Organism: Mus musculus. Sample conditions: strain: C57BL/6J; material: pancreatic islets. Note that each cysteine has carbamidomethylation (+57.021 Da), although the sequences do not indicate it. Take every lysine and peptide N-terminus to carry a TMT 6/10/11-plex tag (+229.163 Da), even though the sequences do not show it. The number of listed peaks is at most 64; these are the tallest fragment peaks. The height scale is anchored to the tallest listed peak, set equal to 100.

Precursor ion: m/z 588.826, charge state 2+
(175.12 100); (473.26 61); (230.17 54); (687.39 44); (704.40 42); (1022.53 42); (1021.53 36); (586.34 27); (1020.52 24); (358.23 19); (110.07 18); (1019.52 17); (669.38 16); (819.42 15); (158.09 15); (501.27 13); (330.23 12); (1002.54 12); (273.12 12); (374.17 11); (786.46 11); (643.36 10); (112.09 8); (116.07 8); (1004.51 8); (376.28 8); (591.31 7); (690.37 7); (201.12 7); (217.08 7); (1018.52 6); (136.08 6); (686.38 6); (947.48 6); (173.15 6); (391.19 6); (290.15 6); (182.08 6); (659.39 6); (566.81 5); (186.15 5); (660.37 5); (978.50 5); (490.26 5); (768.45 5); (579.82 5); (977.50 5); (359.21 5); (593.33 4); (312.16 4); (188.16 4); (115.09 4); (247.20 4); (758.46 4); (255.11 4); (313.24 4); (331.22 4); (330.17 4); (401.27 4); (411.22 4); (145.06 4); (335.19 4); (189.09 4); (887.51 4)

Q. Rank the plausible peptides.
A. QN(+0.98)LTVTDR
Est. probability: 0.99

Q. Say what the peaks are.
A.
m/z 175.12: y1
m/z 473.26: b2
m/z 230.17: tag ion
m/z 687.39: b4
m/z 704.40: y6
m/z 586.34: b3
m/z 358.23: b1
m/z 669.38: b4-18
m/z 819.42: y7
m/z 158.09: y1-17
m/z 330.23: a1
m/z 1002.54: b7
m/z 273.12: y2-17
m/z 374.17: y3-17
m/z 786.46: b5
m/z 112.09: immonium R-17
m/z 591.31: y5
m/z 201.12: TV internal
m/z 217.08: TD internal
m/z 686.38: y6-18
m/z 391.19: y3
m/z 290.15: y2
m/z 659.39: a4
m/z 490.26: y4
m/z 768.45: b5-18
m/z 579.82: parent-18^2
m/z 312.16: N(+0.98)LT-18 internal
m/z 758.46: a5
m/z 330.17: N(+0.98)LT internal
m/z 189.09: TD-28 internal
m/z 887.51: b6

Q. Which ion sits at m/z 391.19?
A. The identity of the m/z 391.19 peak is y3: the last 3 residues (TDR), charge 1+.

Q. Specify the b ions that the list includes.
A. b1, b2, b3, b4, b5, b6 and b7.